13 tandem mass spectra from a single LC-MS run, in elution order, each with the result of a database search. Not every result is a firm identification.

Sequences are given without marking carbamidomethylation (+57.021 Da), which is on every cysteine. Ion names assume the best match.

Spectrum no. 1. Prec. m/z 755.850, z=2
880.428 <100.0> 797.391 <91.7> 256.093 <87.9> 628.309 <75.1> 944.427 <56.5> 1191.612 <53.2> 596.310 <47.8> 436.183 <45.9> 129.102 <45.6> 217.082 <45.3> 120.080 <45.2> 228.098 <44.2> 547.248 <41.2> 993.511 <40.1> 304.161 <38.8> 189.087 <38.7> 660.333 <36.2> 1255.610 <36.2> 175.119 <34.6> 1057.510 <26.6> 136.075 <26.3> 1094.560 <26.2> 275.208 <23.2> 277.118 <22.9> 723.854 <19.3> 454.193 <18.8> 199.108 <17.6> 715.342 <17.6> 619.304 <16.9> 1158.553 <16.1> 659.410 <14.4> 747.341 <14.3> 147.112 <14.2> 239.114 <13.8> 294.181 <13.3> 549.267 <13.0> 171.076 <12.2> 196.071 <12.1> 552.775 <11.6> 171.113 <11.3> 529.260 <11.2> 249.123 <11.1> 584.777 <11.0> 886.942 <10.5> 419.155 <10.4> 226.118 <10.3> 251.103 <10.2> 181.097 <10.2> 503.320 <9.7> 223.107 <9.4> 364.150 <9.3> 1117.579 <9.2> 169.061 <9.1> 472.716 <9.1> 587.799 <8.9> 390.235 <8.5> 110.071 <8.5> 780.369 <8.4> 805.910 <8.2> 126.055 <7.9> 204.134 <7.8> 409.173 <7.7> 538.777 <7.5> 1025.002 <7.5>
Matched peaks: Imm-H 110.07; internal-PT-CO 171.11; y1 175.12; internal-PT-H2O 181.10; internal-PT 199.11; a2 228.10; b2 256.09; y2 304.16; b4-H2O 436.18; b4 454.19; y7^2 472.72; y8^2 529.26; y4 547.25; b5-H2O 549.27; y10-CH4SO^2 596.31; y10-H2O^2 619.30; y10^2 628.31; y5 660.33; parent-CH4SO^2 723.85; parent-NH3^2 747.34; y6-NH3 780.37; y6 797.39; y7-CH4SO 880.43; y7 944.43; y8-CH4SO 993.51; y8 1057.51; y9-CH4SO 1094.56; y9 1158.55; y10-CH4SO 1191.61; y10 1255.61
Assignment: [+26.0157]-DNPTIM[+15.9949]HLNEER - 90%
Bonds covered: 9 of 11
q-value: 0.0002
Stretches of unproven order: D1-N2, N9-E10

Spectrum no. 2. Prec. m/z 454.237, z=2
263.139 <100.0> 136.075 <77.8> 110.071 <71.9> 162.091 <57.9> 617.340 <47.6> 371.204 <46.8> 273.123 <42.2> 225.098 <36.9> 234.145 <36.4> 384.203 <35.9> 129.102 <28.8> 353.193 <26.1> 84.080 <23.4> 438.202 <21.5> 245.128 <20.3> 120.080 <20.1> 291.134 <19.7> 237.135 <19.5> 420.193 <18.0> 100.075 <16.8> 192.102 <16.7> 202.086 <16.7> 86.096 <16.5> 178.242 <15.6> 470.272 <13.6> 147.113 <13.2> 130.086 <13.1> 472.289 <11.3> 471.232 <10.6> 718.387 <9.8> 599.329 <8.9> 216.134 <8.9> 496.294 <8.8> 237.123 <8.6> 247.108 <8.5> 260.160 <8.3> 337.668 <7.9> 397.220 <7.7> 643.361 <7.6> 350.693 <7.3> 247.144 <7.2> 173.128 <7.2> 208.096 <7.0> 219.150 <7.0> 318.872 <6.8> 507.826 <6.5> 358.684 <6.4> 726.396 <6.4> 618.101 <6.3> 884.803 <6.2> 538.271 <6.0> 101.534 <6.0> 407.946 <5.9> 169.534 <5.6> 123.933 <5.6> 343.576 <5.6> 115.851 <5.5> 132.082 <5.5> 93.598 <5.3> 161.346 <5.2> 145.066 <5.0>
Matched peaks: Imm-K-NH3 84.08; Imm-H 110.07; Imm-F 120.08; y1-H2O 129.10; y1-NH3 130.09; Imm-Y 136.08; y1 147.11; a1 162.09; y2-H2O 216.13; internal-FV-CO 219.15; internal-HS 225.10; y2 234.15; internal-VH 237.14; internal-FV 247.14; a2 263.14; b2-H2O 273.12; b2 291.13; b5^2 337.67; y6-H2O^2 350.69; y3-H2O 353.19; y3 371.20; internal-FVH 384.20; b3-H2O 420.19; b3 438.20; y4 470.27; internal-FVHS 471.23; y5-H2O 599.33; y5 617.34; y6 718.39
Assignment: [+26.0157]-YTFVHSK - 90%
Bonds covered: 6 of 6
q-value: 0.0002
Stretches of unproven order: none

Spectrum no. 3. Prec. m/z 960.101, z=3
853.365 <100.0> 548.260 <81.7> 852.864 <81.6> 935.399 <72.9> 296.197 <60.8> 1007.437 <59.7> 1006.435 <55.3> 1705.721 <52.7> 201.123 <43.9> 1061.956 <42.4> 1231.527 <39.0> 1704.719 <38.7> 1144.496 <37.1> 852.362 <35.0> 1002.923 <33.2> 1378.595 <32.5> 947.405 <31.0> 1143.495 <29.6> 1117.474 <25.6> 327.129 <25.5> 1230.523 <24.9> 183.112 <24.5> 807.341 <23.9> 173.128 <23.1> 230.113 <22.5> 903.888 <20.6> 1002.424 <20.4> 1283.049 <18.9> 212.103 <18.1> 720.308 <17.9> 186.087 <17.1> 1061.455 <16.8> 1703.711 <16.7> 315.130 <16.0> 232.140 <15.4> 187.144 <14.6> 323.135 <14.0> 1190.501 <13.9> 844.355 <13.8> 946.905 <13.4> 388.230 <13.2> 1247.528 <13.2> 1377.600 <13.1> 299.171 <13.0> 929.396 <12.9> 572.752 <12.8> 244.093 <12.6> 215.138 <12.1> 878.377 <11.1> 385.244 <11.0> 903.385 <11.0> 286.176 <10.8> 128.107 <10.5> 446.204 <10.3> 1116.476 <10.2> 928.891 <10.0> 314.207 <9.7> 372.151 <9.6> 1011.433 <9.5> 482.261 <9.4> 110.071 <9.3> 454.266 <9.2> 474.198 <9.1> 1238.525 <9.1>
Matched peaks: Imm-H 110.07; a2 173.13; b2-H2O 183.11; b2 201.12; y2 232.14; internal-TIA 286.18; b3-H2O 296.20; internal-IAN 299.17; b3 314.21; internal-ANE 315.13; internal-PNN[+0.9840] 327.13; internal-NEQ 372.15; b4 385.24; y4 388.23; internal-PNN[+0.9840]F 474.20; b5-NH3 482.26; y5 548.26; y7 720.31; y8 807.34; y17^2 852.36; y17^2 isotope 852.86; y17^2 2nd isotope 853.37; y9 878.38; y10 935.40; y11 1006.44; y11 isotope 1007.44; y12 1143.50; y12 isotope 1144.50; y13 1230.52; y13 isotope 1231.53; y14 1377.60; y14 isotope 1378.60; y17 1703.71; y17 isotope 1704.72; y17 2nd isotope 1705.72
Assignment: VTIANEQMQSAPNN[+0.9840]FSHAGASGDCGVGR as its M+2 isotope - 50% / VTIANEQMQSAPN[+0.9840]NFSHAGASGDCGVGR as its M+2 isotope - 35%
From protein: Fimbrillin family protein (PIOMA14_I_0379, A0A0S3UHL0)

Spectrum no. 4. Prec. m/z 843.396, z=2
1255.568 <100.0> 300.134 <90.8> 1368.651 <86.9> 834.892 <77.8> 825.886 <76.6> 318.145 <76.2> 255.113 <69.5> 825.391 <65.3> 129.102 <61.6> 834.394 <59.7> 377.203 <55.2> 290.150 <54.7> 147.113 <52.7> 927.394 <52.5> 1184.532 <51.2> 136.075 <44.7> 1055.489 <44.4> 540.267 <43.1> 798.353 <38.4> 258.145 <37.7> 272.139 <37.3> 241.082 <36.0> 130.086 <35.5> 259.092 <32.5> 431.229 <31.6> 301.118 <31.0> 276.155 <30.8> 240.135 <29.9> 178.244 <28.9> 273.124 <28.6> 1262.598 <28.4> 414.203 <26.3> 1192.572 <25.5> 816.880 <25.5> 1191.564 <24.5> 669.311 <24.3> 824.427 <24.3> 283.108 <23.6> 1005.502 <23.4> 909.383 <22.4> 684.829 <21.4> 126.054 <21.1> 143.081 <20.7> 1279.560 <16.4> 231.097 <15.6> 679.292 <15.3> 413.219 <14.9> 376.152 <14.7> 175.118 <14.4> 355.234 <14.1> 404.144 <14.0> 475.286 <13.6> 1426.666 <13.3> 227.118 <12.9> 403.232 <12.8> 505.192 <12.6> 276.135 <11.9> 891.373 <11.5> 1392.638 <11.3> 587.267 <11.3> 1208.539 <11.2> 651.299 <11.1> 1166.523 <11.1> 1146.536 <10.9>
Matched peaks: none made
Assignment: none found

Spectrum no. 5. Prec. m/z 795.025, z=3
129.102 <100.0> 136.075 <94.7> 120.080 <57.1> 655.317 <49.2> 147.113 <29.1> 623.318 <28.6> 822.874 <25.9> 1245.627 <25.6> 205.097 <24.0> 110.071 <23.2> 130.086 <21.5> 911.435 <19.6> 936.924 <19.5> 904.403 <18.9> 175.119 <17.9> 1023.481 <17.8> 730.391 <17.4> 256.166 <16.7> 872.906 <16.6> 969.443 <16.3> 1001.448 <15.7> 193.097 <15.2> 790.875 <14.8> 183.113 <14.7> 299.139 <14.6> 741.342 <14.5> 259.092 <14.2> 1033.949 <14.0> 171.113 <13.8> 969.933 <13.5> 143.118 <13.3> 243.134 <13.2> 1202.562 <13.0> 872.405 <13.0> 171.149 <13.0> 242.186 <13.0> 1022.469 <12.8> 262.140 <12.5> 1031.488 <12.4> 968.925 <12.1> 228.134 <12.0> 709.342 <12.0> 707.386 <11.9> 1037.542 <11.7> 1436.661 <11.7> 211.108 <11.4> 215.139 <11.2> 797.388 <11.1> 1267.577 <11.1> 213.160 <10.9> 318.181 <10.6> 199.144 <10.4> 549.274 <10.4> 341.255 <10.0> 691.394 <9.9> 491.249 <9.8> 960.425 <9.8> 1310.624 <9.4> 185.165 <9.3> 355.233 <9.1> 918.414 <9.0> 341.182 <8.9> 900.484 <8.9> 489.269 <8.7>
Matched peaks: Imm-F 120.08; Imm-Y 136.08; y1 175.12; b2 205.10; b3 318.18; internal-PDK 341.18; y8^2 549.27; y10-CH4SO^2 623.32; y10^2 655.32; y5 691.39; y12-CH4SO^2 709.34; y12^2 741.34; y13-CH4SO^2 790.88; y13^2 822.87; y14-CH4SO^2 872.41; y14-CH4SO^2 isotope 872.91; y14^2 904.40; y15-CH4SO^2 936.92; y15-NH3^2 960.43; y15^2 968.93; y7 969.44; y10-CH4SO 1245.63
Assignment: FGLEEYYGDPDKM[+31.9898]DKLM[+15.9949]QR - 90%
Chemical formula: C103H155N25O36S2
Bonds covered: 11 of 18
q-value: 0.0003
From protein: Energy-dependent translational throttle protein EttA (ettA, A0A246EX97)
Stretches of unproven order: F1-G2, G8-D9, P10-D11, M13-D14, K15-Q18

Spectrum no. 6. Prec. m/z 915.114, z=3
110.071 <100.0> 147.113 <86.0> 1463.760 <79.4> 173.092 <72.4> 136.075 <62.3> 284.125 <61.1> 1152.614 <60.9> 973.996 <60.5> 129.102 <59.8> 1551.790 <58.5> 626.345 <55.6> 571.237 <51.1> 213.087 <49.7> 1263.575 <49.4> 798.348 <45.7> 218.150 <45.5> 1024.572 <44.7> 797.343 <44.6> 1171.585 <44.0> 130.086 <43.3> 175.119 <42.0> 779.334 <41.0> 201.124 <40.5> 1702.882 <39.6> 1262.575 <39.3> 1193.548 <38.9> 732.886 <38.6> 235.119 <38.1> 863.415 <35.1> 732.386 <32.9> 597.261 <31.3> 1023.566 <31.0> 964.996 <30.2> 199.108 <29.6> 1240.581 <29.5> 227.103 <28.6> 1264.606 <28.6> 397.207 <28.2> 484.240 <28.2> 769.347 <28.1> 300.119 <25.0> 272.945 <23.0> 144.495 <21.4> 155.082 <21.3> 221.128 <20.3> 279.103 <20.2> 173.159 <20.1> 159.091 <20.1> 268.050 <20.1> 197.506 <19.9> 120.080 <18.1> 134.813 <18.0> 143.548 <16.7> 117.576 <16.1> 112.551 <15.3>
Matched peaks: Imm-H 110.07; y1-H2O 129.10; y1-NH3 130.09; Imm-Y 136.08; y1 147.11; a2 173.09; internal-PE-CO 199.11; y2-NH3 201.12; internal-PD 213.09; y2 218.15; internal-PE 227.10; internal-HP 235.12; b3-H2O 284.13; internal-SPD 300.12; internal-PEGI 397.21; internal-PEGIS 484.24; b6-H2O 571.24; y10^2 626.35; y12^2 732.39; y12^2 isotope 732.89; a8 769.35; b8-H2O 779.33; b8 797.34; b8 isotope 798.35; y17-H2O^2 965.00; y17^2 974.00; y8 1023.57; y9 1152.61; b12 1193.55; b13-H2O 1262.58; b23^2 1263.58; y12 1463.76; y15-H2O 1702.88
Assignment: EATTDAAHPEGISPDVELM[+15.9949]RP[+15.9949]YIAK - 35%

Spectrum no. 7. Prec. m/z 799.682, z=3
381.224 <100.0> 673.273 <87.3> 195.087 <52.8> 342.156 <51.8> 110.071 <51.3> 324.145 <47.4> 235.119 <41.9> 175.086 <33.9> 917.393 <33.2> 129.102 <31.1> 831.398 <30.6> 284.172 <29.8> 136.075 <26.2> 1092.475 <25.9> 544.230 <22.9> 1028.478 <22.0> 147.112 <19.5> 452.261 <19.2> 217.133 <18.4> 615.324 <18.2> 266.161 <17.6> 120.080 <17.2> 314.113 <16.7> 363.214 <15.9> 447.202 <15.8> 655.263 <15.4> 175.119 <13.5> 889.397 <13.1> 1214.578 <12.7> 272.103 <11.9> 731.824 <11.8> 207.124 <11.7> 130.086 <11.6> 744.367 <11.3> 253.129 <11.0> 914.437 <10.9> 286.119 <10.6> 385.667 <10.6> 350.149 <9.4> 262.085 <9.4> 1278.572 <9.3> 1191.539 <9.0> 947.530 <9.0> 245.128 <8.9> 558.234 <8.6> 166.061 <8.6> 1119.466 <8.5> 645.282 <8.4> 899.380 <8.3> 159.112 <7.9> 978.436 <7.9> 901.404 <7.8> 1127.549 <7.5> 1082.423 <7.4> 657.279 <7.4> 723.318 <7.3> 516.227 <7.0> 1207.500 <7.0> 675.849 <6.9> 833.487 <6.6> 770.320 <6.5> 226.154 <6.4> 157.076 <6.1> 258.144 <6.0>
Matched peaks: Imm-H 110.07; Imm-F 120.08; y1-H2O 129.10; y1-NH3 130.09; Imm-Y 136.08; y1 147.11; b2 195.09; internal-PH-CO 207.12; internal-PF-CO 217.13; internal-PH 235.12; internal-PF 245.13; internal-NM[+15.9949] 262.09; y2-H2O 266.16; y2 284.17; b3-H2O 324.15; b3 342.16; y3-H2O 363.21; y3 381.22; y4 452.26; y5 615.32; b5 657.28; y6 744.37; y7 831.40; b7 901.40; y8-CH4SO 914.44; y8 978.44; y9-CH4SO 1028.48; y9 1092.48; b8 1119.47; y10-CH4SO 1127.55; y10 1191.54; y11-CH4SO 1214.58; y11 1278.57
Assignment: HGFWEPFW[+31.9898]SVNM[+15.9949]SEYAPHK - 55% / HGFW[+15.9949]EPFW[+31.9898]SVNMSEYAPHK - 35%

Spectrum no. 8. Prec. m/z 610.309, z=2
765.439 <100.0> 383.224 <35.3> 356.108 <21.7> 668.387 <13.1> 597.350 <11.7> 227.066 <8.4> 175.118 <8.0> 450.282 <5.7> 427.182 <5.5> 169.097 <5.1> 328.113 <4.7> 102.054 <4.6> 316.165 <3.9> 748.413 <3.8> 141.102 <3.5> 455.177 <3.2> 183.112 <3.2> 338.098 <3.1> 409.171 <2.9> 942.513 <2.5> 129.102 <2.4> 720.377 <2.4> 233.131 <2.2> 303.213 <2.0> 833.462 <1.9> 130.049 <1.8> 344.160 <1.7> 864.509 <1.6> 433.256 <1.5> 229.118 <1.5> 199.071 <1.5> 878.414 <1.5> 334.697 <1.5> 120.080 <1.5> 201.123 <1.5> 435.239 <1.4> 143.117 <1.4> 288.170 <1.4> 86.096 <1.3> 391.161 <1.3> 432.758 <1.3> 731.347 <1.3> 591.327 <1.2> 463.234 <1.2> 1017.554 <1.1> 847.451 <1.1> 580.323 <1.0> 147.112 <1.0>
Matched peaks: a1 102.05; Imm-F 120.08; internal-PA-CO 141.10; internal-PA 169.10; y1 175.12; a2 199.07; internal-EV-CO 201.12; b2 227.07; internal-EV 229.12; y2 303.21; internal-PAF 316.17; a3 328.11; y5^2 334.70; b3-H2O 338.10; b3 356.11; y6^2 383.22; a4 427.18; y7^2 432.76; y3-NH3 433.26; y3 450.28; b4 455.18; internal-PAFF 463.23; y4-NH3 580.32; internal-PAFFK 591.33; y4 597.35; y5 668.39; y6-NH3 748.41; y6 765.44; y7 864.51
Assignment: ED[-18.0106]EVPAFFKR - 45% / EDE[-18.0106]VPAFFKR - 25% / E[-18.0106]DEVPAFFKR - 20%

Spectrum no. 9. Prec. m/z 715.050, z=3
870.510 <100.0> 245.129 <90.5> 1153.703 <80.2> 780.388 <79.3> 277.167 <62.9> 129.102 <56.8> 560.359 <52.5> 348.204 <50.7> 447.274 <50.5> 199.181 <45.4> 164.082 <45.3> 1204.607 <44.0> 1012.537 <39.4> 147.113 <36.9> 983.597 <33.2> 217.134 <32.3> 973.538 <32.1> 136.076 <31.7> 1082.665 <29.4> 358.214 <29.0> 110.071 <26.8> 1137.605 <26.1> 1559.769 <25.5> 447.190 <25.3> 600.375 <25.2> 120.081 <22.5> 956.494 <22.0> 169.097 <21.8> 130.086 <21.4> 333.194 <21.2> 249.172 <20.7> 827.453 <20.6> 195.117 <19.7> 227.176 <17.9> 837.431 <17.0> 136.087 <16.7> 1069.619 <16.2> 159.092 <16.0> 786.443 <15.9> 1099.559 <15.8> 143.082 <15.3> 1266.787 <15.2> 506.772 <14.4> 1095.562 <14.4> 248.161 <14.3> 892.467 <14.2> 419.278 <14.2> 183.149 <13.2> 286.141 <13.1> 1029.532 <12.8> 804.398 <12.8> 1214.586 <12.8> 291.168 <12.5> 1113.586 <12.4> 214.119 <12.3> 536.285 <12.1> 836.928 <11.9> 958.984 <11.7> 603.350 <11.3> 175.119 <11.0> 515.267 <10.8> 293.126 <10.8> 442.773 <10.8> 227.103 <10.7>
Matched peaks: Imm-F 120.08; y1-H2O 129.10; y1-NH3 130.09; y1 147.11; a2 199.18; b2 227.18; internal-LPF 358.21; internal-P[+15.9949]AFD 447.19; y9^2 506.77; y5 600.38; y14^2 780.39; y7 786.44; y15^2 836.93; y15^2 isotope 837.43; y17^2 958.98; y9 1012.54; y10 1113.59; y14 1559.77
Assignment: LLPFIP[+15.9949]AFDTPEGEPLKDK - 35%

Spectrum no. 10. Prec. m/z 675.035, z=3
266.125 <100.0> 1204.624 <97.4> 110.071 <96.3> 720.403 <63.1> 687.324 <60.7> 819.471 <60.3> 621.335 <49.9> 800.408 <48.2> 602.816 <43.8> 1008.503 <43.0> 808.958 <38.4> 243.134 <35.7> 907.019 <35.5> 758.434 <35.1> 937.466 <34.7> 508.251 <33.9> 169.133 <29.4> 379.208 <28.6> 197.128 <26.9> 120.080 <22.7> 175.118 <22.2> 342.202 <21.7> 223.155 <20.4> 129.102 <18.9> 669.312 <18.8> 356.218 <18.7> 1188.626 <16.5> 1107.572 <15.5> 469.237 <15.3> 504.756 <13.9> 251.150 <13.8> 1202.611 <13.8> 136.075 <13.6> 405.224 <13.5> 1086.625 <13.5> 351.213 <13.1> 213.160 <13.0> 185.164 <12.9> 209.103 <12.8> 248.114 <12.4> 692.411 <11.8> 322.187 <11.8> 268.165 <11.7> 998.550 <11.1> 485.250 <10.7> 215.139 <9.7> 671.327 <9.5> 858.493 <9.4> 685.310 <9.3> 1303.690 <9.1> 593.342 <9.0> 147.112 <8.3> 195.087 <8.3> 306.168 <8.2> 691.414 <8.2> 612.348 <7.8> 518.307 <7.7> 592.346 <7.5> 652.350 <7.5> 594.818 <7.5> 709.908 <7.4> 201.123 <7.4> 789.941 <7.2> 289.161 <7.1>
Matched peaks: none made
Assignment: no peptide assigned

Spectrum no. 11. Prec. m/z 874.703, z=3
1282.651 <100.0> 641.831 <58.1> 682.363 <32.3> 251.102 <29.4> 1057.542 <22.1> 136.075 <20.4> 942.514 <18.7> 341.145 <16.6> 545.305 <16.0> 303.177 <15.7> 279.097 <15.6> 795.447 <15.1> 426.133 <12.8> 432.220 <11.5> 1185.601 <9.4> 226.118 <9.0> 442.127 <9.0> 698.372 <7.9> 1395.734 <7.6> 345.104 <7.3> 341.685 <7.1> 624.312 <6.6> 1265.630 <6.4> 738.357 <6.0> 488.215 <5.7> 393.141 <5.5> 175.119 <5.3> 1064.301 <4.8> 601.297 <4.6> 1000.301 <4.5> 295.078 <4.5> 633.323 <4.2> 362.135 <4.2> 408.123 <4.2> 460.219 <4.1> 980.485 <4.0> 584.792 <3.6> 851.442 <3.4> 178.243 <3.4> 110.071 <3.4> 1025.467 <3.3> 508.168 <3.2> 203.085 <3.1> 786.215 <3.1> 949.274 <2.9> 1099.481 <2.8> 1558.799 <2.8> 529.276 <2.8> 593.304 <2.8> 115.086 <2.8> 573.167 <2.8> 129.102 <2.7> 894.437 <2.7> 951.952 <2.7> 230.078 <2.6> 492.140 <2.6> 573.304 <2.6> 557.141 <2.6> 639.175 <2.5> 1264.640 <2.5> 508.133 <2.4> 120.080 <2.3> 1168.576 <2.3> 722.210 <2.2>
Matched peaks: Imm-H 110.07; Imm-F 120.08; Imm-Y 136.08; y1 175.12; internal-PQ 226.12; internal-DN 230.08; a2 251.10; b2 279.10; internal-M[+31.9898]M 295.08; y2 303.18; internal-PQD 341.15; y5^2 341.69; internal-DND 345.10; internal-NDY 393.14; y3 432.22; b3 442.13; internal-PQDF 488.22; internal-M[+15.9949]DND 492.14; internal-DNDY 508.17; y8^2 529.28; y4 545.31; internal-M[+31.9898]MM[+15.9949]D 557.14; b4 573.17; y9-NH3^2 584.79; y9^2 593.30; internal-PQDFL 601.30; y10-NH3^2 633.32; y10^2 641.83; y5 682.36; y11^2 698.37; internal-PQDFLH 738.36; y6 795.45; y14^2 894.44; y7 942.51; b7 949.27; y15^2 951.95; b8-CH4SO 1000.30; y16^2 1025.47; y8 1057.54; b8 1064.30; y9-NH3 1168.58; y9 1185.60; y10-H2O 1264.64; y10-NH3 1265.63; y10 1282.65; y11 1395.73; y12 1558.80
Assignment: DYM[+31.9898]MM[+15.9949]DNDYLPQDFLHLEQR - 85% / DYMM[+31.9898]M[+15.9949]DNDYLPQDFLHLEQR - 5%
Chemical formula: C112H164N28O39S3
Bonds covered: 18 of 19
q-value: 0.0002
Stretches of unproven order: D1-Y2

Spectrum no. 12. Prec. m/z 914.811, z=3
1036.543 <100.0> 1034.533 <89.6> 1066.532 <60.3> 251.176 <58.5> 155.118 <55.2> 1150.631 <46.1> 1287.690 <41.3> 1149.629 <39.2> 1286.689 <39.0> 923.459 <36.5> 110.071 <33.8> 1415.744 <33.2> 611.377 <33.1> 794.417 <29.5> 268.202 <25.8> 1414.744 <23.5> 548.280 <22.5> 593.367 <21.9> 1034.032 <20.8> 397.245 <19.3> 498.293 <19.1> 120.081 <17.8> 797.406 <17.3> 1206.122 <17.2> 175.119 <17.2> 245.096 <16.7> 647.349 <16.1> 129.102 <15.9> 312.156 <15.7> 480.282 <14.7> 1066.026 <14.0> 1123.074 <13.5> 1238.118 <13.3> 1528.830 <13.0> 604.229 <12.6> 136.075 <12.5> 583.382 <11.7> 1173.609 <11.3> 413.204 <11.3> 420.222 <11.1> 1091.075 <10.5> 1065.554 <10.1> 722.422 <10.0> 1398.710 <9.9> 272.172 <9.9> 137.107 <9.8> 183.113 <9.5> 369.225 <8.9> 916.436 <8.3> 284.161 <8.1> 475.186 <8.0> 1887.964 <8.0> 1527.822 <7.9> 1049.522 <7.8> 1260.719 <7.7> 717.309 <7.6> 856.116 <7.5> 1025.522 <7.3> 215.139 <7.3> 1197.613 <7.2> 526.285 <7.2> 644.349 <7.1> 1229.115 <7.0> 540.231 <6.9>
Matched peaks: Imm-H 110.07; Imm-F 120.08; a1 129.10; y1 175.12; y4 420.22; y5 548.28; y6 647.35; y7 794.42; b13^2 797.41; y8 923.46; y9 1036.54; y18-NH3^2 1049.52; y10 1149.63; y10 isotope 1150.63; y11 1286.69; y11 isotope 1287.69; y12 1414.74; y12 isotope 1415.74; y13 1527.82; y13 isotope 1528.83
Assignment: [+43.0058]-IKETLPMTEEIQHIIEFVQASSR - 55% / IK[+43.0058]ETLPMTEEIQHIIEFVQASSR - 15%

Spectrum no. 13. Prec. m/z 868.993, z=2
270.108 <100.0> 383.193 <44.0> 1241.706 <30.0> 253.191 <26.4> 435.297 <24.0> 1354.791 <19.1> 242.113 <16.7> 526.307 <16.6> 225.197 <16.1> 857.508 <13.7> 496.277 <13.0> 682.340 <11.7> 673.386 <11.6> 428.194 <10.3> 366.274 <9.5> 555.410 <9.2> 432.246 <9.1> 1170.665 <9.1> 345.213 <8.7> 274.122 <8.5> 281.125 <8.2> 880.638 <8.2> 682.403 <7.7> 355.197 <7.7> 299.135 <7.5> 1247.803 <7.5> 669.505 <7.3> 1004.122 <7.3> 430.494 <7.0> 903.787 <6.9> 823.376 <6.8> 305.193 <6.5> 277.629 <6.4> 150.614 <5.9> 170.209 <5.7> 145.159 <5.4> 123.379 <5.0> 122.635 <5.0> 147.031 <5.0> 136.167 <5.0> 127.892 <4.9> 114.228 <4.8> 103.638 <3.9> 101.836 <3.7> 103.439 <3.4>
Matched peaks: a2 242.11; b2 270.11; y3 345.21; a3 355.20; b3 383.19; y4 432.25; b4 496.28; y6 673.39; b6 682.34; y8 857.51; y11 1170.67; y12 1241.71; y13 1354.79
Assignment: [+26.0157]-NELIADVVALLQSPTK - 90%
Bonds covered: 9 of 15
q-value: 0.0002
Stretches of unproven order: N1-E2, A9-L10, L11-Q12, P14-K16

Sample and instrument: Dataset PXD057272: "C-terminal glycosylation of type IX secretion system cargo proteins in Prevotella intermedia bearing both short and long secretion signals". The sample was taken from Prevotella intermedia ATCC 25611 = DSM 20706. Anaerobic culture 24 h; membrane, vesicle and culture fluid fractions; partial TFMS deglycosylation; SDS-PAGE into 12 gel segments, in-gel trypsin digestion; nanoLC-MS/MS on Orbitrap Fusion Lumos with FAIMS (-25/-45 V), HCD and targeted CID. Experimental condition: strain: ATCC 25611; medium: brain-heart infusion and tryptic soy broth with hemin, vitamin K and cysteine; time: 24 h growth. For digestion, trypsin was used. Data acquired on Orbitrap Fusion Lumos.